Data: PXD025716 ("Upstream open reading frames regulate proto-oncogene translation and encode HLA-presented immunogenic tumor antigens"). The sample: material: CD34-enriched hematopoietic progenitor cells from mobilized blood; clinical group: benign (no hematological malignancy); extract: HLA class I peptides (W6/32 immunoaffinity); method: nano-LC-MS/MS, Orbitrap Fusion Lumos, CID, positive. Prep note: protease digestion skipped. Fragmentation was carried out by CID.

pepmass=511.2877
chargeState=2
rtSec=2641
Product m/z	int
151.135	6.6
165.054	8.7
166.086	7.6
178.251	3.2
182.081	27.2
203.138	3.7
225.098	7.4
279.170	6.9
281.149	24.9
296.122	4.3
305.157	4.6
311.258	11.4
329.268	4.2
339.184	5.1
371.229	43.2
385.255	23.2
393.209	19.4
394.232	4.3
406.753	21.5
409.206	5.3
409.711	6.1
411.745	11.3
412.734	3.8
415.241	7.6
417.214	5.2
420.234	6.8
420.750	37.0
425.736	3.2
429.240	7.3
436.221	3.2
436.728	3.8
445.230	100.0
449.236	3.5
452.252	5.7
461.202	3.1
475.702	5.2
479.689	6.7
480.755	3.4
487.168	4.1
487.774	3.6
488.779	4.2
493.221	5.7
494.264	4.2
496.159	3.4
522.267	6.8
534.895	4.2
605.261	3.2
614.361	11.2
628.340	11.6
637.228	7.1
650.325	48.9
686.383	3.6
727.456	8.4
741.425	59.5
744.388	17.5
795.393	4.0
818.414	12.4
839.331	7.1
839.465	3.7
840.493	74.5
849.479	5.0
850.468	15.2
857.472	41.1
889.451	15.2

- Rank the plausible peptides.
  TAERGLIVY
ID confidence: 99%

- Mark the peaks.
  y1	182.081
y2	281.149
y3	394.232
b8-H2O 2+	411.745
b8 2+	420.750
y8-NH3 2+	452.252
b6	628.340
b7	741.425
b8	840.493
y7	849.479

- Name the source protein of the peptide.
  mRNA export factor RAE1 (RAE1, P78406), residues 187 to 195.